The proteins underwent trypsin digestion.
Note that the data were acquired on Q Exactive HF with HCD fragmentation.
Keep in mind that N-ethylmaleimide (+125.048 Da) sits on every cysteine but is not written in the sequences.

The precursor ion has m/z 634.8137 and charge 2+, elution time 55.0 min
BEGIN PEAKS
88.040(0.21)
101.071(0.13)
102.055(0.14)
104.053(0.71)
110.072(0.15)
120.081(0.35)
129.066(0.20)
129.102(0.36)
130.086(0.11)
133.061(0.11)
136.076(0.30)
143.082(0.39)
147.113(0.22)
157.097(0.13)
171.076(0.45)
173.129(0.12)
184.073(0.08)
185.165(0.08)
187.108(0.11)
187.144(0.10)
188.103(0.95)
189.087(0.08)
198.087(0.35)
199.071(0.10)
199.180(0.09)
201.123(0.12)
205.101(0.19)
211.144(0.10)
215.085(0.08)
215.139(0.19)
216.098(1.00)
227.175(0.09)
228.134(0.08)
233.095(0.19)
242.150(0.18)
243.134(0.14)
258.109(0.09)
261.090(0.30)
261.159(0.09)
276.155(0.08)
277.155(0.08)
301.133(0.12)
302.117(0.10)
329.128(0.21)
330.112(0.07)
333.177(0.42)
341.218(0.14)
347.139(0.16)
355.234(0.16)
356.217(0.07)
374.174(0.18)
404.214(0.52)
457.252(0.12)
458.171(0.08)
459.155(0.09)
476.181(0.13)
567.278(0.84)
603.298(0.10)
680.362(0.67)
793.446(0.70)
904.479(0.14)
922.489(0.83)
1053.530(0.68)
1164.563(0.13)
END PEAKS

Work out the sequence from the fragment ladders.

The precursor appears at m/z 634.8137 with charge 2+; its neutral mass is 1267.613 Da.

y series, C-terminal end first, starting from the mass of water plus a proton (19.018):
y1 147.113: +128.095 = K
y2 276.155: +129.042 = E
y3 333.177: +57.022 = G
y4 404.214: +71.037 = A
y5 567.278: +163.064 = Y
y6 680.362: +113.084 = L/I
y7 793.446: +113.084 = L/I
y8 922.489: +129.043 = E
y9 1053.530: +131.041 = M
Delta (MH+ - last y): 215.09 = a gap that may be N + T, or Q + S (this step gives no order)

In the b series, reading runs from the N-terminus and begins at a proton (1.007):
b2 216.098: +215.091 = a gap that may be N + T, or Q + S (this step gives no order)
b3 347.139: +131.041 = M
b4 476.181: +129.042 = E

These steps get as far as <215.091>MELLYAGEK, leaving the gaps open. Each L may be isoleucine.

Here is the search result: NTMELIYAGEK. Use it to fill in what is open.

215.091 = NT (calculated 215.091)
Whole peptide: calculated 1267.612 Da, measured 1267.613.

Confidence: 99%
Interpreted peaks:
mz,ion
101.071,internal-AG-CO
102.055,immonium E
104.053,immonium M
129.066,internal-AG
129.102,y1-H2O
130.086,y1-NH3
136.076,immonium Y
147.113,y1
188.103,a2
198.087,b2-H2O
199.071,b2-NH3
199.180,internal-LI-CO
205.101,internal-TM-CO
215.085,internal-TM-H2O
215.139,internal-EL-CO
216.098,b2
227.175,internal-LI
233.095,internal-TM
243.134,internal-EL
258.109,internal-AGE
261.090,internal-ME
276.155,y2
277.155,internal-IY
329.128,b3-H2O
330.112,b3-NH3
333.177,y3
347.139,b3
356.217,internal-ELI
374.174,internal-MEL
404.214,y4
458.171,b4-H2O
459.155,b4-NH3
476.181,b4
567.278,y5
680.362,y6
793.446,y7
904.479,y8-H2O
922.489,y8
1053.530,y9